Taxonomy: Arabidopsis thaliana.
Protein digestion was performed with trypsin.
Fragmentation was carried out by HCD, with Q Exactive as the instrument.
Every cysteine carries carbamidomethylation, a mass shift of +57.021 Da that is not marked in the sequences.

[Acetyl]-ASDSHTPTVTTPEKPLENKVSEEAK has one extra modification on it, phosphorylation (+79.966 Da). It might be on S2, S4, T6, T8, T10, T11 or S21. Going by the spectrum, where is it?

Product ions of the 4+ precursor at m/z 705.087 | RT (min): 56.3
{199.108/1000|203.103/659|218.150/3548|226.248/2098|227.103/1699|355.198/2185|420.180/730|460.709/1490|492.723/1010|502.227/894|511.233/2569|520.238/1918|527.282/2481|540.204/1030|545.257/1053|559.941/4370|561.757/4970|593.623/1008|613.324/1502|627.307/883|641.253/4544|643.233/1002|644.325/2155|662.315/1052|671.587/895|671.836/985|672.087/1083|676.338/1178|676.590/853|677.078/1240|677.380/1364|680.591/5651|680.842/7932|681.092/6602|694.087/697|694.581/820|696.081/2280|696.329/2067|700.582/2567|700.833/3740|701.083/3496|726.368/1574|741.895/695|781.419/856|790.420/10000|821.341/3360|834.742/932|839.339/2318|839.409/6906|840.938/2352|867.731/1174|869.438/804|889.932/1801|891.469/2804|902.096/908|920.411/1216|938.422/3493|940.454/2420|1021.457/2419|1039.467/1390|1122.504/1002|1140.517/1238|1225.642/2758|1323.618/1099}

The assignment to S21 agrees with y14(3+) at 559.941, y14(2+) at 839.409 and b11 at 1140.517, while the assignment to T11 does not. b10(2+) at 520.238, y14(3+) at 559.941 and y14(2+) at 839.409 can be matched with the modification on S21, but not with it on T10. Putting the modification on S21 matches y14(3+) at 559.941, y14(2+) at 839.409 and b9 at 938.422; putting it on T8 does not. [Acetyl]-ASDSHTPTVTTPEKPLENKVS[Phospho]EEAK, with S21 as the site.

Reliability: almost certain
Fragment matches:
* 790.420 = y14-H3PO4(2+)
* 680.842 = precursor-H3PO4(4+)+i
* 839.409 = y14(2+)
* 681.092 = precursor-H3PO4(4+)+2i
* 680.591 = precursor-H3PO4(4+)
* 561.757 = b11-H2O(2+)
* 641.253 = b6
* 559.941 = y14(3+)
* 700.833 = precursor-NH3(4+)
* 218.150 = y2
* 701.083 = precursor-NH3(4+)+i
* 938.422 = b9
* 821.341 = b8-H2O
* 891.469 = y16-H3PO4(2+)
* 1225.642 = y11-H3PO4
* 511.233 = b10-H2O(2+)
* 700.582 = precursor-H2O(4+)
* 940.454 = y16(2+)
* 1021.457 = b10-H2O
* 840.938 = y15-H3PO4(2+)
* 355.198 = PEK internal
* 644.325 = y6-H3PO4
* 520.238 = b10(2+)
* 889.932 = y15(2+)
* 227.103 = PE internal
* 613.324 = y11-H3PO4(2+)
* 460.709 = b9-H2O(2+)
* 1039.467 = b10
* 1140.517 = b11
* 920.411 = b9-H2O
* 1323.618 = y11
* 545.257 = y5-H3PO4
* 662.315 = y11(2+)
* 540.204 = b5
* 492.723 = y8(2+)
* 593.623 = y15(3+)
* 643.233 = y5
* 1122.504 = b11-H2O
* 199.108 = TP internal
* 834.742 = y22(3+)
* 902.096 = y24(3+)
* 627.307 = y16(3+)
* 420.180 = b8(2+)
* 741.895 = y13-H3PO4(2+)
* 203.103 = TT internal